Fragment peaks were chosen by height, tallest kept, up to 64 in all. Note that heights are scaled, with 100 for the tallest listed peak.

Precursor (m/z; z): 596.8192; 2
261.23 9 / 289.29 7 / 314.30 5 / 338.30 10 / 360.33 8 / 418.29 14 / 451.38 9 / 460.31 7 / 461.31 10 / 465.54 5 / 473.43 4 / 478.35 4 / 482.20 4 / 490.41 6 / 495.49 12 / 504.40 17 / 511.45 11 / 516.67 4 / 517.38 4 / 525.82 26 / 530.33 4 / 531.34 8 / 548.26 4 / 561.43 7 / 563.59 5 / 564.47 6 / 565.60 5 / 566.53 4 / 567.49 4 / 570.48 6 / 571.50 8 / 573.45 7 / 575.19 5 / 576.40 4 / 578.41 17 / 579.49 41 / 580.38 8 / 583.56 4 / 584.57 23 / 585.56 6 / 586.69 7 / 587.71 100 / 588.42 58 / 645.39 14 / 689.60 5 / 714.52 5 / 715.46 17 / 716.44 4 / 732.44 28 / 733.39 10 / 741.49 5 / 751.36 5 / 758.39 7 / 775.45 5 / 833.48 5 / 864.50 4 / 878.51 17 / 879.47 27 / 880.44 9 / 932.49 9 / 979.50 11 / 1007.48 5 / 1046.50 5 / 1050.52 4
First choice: AAATYQNLVNK
Conf.: high
PTMs: none; Theoretical neutral mass: 1191.6248 Da; Mass error: -0.8 ppm; Observed mass: 1191.624 Da; Residues whose order the peaks leave open: Q6-N7
Annotated peaks: 261.23 = y2, 360.33 = y3, 460.31 = b5-H2O, 473.43 = y4, 478.35 = b5, 490.41 = y8(2+), 525.82 = y9(2+), 561.43 = y10(2+), 587.71 = p-H2O(2+), 715.46 = y6, 716.44 = y6 isotope, 833.48 = b8, 878.51 = y7, 932.49 = b9, 979.50 = y8, 1046.50 = b10, 1050.52 = y9

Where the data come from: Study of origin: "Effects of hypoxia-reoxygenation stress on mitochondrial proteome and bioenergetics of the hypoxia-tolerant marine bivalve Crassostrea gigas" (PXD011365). Derived from Magallana gigas. Proteins were cut into peptides with trypsin. Fragments were measured at unit resolution, so match them within 0.5 m/z.